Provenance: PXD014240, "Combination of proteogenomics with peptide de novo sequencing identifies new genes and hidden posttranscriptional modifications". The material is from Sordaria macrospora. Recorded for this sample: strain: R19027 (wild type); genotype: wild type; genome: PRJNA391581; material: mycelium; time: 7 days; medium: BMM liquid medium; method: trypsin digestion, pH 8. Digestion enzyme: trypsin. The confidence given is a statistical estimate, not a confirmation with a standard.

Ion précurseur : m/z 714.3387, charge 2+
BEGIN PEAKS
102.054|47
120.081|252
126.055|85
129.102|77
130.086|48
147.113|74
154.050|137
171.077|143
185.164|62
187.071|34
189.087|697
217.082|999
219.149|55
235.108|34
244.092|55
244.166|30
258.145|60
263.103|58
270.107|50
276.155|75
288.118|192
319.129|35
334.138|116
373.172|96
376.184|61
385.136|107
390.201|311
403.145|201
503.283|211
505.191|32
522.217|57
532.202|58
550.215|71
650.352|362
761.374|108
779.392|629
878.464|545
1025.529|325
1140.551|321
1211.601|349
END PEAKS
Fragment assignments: 102.054 -> Imm-E | 120.081 -> Imm-F | 129.102 -> y1-H2O | 130.086 -> y1-NH3 | 147.113 -> y1 | 187.071 -> int AD | 189.087 -> a2 | 217.082 -> b2 | 235.108 -> int DF-CO | 244.092 -> int NE | 258.145 -> y2-H2O | 263.103 -> int DF | 270.107 -> b3-H2O | 276.155 -> y2 | 288.118 -> b3 | 334.138 -> int ADF | 373.172 -> y3-NH3 | 376.184 -> int FVE | 385.136 -> b4-H2O | 390.201 -> y3 | 403.145 -> b4 | 503.283 -> y4 | 522.217 -> a5 | 532.202 -> b5-H2O | 550.215 -> b5 | 650.352 -> y5 | 779.392 -> y6 | 878.464 -> y7 | 1025.529 -> y8 | 1140.551 -> y9 | 1211.601 -> y10
Plausible peptides:
1. SEADFVEFLNEK, probability 0.99
Modified residues: none
Theoretical neutral mass: 1426.6616 Da
Explained intensity: 91%
Bond coverage: 10 of 11
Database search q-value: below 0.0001
Order taken from the database: S1-E2